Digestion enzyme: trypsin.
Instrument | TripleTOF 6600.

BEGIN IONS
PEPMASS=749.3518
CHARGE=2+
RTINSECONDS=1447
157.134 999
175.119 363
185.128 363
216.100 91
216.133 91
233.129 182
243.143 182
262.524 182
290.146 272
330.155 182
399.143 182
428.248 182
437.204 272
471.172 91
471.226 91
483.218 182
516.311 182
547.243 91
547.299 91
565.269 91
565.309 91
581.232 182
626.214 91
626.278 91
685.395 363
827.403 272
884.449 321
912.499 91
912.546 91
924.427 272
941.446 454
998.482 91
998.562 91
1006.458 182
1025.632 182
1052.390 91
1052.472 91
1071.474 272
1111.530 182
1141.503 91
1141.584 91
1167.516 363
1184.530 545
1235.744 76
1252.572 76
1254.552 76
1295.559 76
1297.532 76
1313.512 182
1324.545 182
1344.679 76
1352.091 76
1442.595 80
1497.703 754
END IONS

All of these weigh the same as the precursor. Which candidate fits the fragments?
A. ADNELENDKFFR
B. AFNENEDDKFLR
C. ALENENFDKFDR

C fits best. b and y ion matches: 1 for A, 1 for B and 8 for C.

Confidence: near certain
Assignments: 157.13 a2, 1497.70 parent, 1184.53 y9, 941.45 y7, 175.12 y1, 185.13 b2, 290.15 y2, 827.40 y6, 924.43 y7-NH3, 471.23 y7^2, 547.30 y4-H2O, 565.31 y4, 1052.47 y8-H2O, 1295.56 y10-H2O